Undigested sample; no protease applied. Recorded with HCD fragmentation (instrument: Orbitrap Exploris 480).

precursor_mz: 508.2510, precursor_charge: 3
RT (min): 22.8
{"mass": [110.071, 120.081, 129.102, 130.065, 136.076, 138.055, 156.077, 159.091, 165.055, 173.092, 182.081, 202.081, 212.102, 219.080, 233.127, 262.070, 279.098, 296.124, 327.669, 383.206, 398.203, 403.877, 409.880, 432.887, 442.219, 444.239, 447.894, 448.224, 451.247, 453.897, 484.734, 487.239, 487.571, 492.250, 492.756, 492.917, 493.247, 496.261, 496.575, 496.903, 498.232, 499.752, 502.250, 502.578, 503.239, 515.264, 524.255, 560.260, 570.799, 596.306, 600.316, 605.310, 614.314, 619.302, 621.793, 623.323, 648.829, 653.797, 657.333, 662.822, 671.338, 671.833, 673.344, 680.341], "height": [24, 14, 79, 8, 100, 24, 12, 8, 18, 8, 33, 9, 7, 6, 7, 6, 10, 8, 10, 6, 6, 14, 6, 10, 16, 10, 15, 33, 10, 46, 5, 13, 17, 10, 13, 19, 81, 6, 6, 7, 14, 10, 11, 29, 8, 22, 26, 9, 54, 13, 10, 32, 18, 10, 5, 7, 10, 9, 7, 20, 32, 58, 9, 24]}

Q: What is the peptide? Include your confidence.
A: PREDRATWKSNY
Conf.: almost certain

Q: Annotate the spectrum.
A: 136.076 (Imm-Y), 159.091 (Imm-W), 182.081 (y1), 279.098 (y2-NH3), 296.124 (y2), 327.669 (b5^2), 383.206 (b3), 498.232 (b4), 502.250 (precursor-H2O^3), 502.578 (precursor-NH3^3), 570.799 (b9^2), 605.310 (b10-H2O^2), 614.314 (b10^2), 662.822 (b11-NH3^2), 671.338 (b11^2)

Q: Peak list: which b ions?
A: b3, b4, b5, b9, b10 and b11.